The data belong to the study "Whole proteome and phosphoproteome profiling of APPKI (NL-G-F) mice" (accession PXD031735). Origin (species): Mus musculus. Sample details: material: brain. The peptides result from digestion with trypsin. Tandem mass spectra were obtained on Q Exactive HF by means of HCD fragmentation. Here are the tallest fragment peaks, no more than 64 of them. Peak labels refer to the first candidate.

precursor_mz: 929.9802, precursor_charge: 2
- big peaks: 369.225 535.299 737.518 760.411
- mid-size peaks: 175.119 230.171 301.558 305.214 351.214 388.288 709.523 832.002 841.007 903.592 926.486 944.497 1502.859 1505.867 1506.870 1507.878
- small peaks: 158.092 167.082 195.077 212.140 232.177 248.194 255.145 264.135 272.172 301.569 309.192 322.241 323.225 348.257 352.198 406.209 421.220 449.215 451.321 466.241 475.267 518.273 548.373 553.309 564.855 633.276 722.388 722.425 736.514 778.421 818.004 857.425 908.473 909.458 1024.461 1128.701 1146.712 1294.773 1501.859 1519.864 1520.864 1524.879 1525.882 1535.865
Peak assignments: 175.119 y(1); 272.172 y(2); 369.225 y(3); 633.276 y(5); 737.518 b(1); 158.092 y(1)-NH3; 255.145 y(2)-NH3; 351.214 y(3)-H2O; 352.198 y(3)-NH3; 535.299 y(5)-H3PO4; 760.411 y(7)-H3PO4; 1024.461 y(9)-H3PO4; 903.592 b(3)-H3PO4; 1128.701 b(5)-H3PO4; 564.855 b(5)-H3PO4(2+); 709.523 a(1); 305.214 tag ion
Peptide candidates:
  [TMTpro]-K[TMTpro]PS[Phospho]PQPS[Phospho]PPR: 99%
Molecular formula: C64[13C]14H131N17[15N]4O26P2 | Error: +3.1 ppm | Bond coverage: 5 of 9 | Protein match: Cyclin-K (Ccnk, O88874) | Residues: 323-332 | Residues whose order the peaks leave open: P2-Q5, P6-S7